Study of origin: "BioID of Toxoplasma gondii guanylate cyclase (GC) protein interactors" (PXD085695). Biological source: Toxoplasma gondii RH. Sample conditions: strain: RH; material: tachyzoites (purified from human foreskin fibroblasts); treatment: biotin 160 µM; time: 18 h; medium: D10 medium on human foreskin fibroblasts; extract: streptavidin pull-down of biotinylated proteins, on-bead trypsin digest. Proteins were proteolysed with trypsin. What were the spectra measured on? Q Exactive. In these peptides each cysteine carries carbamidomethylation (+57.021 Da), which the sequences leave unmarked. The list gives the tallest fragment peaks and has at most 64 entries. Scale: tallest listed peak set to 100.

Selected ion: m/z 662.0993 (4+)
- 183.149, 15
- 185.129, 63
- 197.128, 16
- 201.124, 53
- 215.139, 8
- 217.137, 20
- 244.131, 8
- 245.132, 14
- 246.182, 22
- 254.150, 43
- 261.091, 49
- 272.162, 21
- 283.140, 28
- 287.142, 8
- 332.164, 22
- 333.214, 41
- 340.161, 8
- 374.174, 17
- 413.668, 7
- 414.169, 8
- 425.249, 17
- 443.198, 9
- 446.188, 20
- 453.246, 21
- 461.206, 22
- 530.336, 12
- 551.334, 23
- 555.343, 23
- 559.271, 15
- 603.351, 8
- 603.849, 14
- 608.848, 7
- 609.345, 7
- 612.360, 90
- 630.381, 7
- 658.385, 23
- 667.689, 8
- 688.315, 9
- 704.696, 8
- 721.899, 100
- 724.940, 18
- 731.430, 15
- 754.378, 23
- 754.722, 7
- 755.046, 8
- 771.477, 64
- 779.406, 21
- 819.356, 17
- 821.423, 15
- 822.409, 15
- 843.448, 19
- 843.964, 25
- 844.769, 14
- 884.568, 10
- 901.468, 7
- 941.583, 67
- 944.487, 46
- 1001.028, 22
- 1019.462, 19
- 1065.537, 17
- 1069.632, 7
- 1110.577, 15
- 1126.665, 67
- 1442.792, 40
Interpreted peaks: 246.182: y2 | 333.214: y3 | 551.334: y10(2+) | 608.848: y11(2+) | 1442.792: y13 | 721.899: y13(2+) | 779.406: y14(2+) | 843.448: y15(2+) | 944.487: y17(2+) | 1001.028: y18(2+) | 667.689: y18(3+) | 1065.537: y19(2+) | 754.378: y20(3+) | 844.769: y23(3+) | 185.129: b2 | 272.162: b3 | 215.139: y4-NH3(2+) | 254.150: b3-H2O | 332.164: int SLM | 374.174: int LME | 446.188: int SDKD | 461.206: int SLME | 609.345: y11(2+) isotope
Match: LASLMELSDKDPEDAVRSEILSVK (confident)
Mods: none; Chemical formula: C113H193N29O41S; Monoisotopic mass: 2644.3629 Da; Precursor mass error: +1.9 ppm; Share of listed intensity explained: 42%; Backbone bonds with an ion: 14 of 23; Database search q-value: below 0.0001; From protein: Eukaryotic translation initiation factor 3 subunit L (BN1205_020700, B9PFX5); Residues the ladder does not order: S8-D9, P12-E13, A15-L21, V23-K24